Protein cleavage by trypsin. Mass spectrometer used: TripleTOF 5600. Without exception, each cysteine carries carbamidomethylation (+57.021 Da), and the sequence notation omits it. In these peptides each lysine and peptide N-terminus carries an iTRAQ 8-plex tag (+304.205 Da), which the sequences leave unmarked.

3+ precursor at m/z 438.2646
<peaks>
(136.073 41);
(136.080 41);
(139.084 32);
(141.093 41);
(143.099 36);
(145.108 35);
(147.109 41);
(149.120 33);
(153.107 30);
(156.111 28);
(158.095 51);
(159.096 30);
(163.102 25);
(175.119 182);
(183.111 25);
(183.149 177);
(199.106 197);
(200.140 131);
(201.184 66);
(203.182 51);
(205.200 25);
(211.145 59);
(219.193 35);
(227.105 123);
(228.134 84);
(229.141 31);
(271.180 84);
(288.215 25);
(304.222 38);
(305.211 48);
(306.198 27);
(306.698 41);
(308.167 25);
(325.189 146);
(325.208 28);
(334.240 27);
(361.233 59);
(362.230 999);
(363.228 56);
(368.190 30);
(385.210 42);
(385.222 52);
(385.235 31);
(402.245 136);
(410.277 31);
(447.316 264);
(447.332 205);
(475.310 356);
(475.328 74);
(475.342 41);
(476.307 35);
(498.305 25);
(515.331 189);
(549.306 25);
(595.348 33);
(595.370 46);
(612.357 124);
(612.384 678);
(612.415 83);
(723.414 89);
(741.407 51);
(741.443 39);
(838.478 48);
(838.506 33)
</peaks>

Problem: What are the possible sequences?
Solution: GLPEPINLR
Confidence: near certain

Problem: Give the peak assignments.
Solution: {"y1-NH3": 158.095, "y1": 175.119, "int(LP-CO)": 183.149, "int(PE-CO)": 199.106, "int(IN-CO)": 200.140, "int(LP)": 211.145, "int(PE)": 227.105, "int(IN)": 228.134, "y2-NH3": 271.180, "cleaved tag": 305.211, "y5++": 306.698, "int(PIN)": 325.189, "a1": 334.240, "b1": 362.230, "y3-NH3": 385.222, "y3": 402.245, "y4-NH3": 498.305, "y4": 515.331, "y5-NH3": 595.348, "y5": 612.384, "y6-H2O": 723.414, "y7": 838.478}

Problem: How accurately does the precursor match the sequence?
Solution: m/z calculated: 438.2679. Resulting error: -7.4 ppm.

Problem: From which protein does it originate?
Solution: MHC class I antigen (FLAI-E, A0A7H1MG07), residues 289 to 297; it is shared, with other genes numbering 4.